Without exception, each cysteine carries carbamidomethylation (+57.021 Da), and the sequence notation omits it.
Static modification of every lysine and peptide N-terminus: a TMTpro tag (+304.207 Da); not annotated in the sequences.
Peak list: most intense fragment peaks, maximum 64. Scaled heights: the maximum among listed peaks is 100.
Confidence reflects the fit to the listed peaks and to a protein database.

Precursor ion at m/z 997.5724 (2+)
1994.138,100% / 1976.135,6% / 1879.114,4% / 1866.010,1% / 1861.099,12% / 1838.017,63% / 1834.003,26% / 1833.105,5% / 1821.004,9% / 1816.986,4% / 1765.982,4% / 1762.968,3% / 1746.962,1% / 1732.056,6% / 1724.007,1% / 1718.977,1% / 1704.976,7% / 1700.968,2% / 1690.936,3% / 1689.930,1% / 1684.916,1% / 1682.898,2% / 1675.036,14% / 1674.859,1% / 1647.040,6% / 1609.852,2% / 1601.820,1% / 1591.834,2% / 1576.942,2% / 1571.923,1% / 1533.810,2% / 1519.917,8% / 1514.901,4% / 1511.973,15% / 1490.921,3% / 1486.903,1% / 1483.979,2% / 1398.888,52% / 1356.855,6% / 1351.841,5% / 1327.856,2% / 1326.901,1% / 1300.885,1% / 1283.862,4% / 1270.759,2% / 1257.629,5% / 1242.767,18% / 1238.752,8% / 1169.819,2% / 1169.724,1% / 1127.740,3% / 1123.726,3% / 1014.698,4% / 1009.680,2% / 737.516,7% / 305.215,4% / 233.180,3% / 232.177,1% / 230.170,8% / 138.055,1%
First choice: KKNDIYGED
Certainty: firm, 99%
Modifications: only the fixed ones | Calculated mass: 1993.1302 Da | Intensity explained: 50% | Bonds covered: 8 of 8 | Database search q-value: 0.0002 | Protein: Rab GDP dissociation inhibitor beta (Gdi2, P50399) | Location: 437-445 | Neutral mass: 1993.130 Da | Residues whose order the peaks leave open: none
Assigned peaks:
p: 1994.14
b4: 1398.89
b5: 1511.97
b6: 1675.04
b8: 1861.10
b1: 737.52
b7: 1732.06
a6: 1647.04
y8: 1257.63
a8: 1833.11
intact tag: 305.22
b3: 1283.86
b2: 1169.82
a5: 1483.98

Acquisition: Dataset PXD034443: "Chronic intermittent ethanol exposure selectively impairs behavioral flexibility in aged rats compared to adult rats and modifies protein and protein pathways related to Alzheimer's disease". The sample comes from Rattus norvegicus. Sample conditions: material: hippocampus; time: young adult (8 weeks old at start); tmt mix: ethanol gavage and water gavage rats; fraction: 7. The sample was digested using trypsin. The instrument used was Q Exactive HF.